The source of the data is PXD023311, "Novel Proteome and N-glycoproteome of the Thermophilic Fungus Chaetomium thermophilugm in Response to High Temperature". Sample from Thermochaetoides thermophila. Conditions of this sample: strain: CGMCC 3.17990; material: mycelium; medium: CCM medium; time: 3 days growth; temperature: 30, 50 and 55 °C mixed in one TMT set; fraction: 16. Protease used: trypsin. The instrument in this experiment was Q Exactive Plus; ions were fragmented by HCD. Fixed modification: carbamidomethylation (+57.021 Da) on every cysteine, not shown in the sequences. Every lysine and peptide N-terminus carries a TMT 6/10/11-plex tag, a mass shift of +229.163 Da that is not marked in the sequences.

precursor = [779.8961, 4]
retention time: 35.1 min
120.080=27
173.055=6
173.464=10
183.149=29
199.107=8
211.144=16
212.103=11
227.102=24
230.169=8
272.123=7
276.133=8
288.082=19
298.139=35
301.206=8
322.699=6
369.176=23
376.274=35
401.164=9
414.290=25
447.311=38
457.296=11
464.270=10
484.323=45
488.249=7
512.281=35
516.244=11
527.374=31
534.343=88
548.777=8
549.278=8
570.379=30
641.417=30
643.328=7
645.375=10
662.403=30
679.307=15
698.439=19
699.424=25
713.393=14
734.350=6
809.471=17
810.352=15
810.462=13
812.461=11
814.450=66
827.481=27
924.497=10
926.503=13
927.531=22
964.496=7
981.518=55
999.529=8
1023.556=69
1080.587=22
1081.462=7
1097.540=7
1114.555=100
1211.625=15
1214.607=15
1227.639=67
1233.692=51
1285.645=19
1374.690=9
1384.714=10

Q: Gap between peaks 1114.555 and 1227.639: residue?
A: Difference 113.084, in line with leucine or isoleucine (L/I) (residue mass 113.084).

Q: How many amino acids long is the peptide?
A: It contains 25 residues.

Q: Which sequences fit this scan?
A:
- AILNGEGDDLPEAAFYMVGDFQSAK (prob. 0.99)

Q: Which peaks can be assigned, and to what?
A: 120.080 = immonium F | 173.055 = int GD | 183.149 = int LP-CO | 199.107 = int PE-CO | 211.144 = int LP | 227.102 = int PE | 230.169 = tag ion | 272.123 = int EAA | 276.133 = int FQ | 288.082 = int GDD | 298.139 = int PEA | 301.206 = b1 | 322.699 = y4-H2O++ | 369.176 = int PEAA | 376.274 = y1 | 401.164 = int GDDL | 414.290 = b2 | 447.311 = y2 | 516.244 = int PEAAF | 527.374 = b3 | 534.343 = y3 | 641.417 = b4 | 645.375 = y4-NH3 | 662.403 = y4 | 679.307 = int PEAAFY | 698.439 = b5 | 809.471 = y5 | 810.462 = b6-NH3 | 827.481 = b6 | 924.497 = y6 | 964.496 = y7-NH3 | 981.518 = y7 | 999.529 = b8 | 1080.587 = y8 | 1114.555 = b9 | 1211.625 = y9 | 1227.639 = b10 | 1374.690 = y10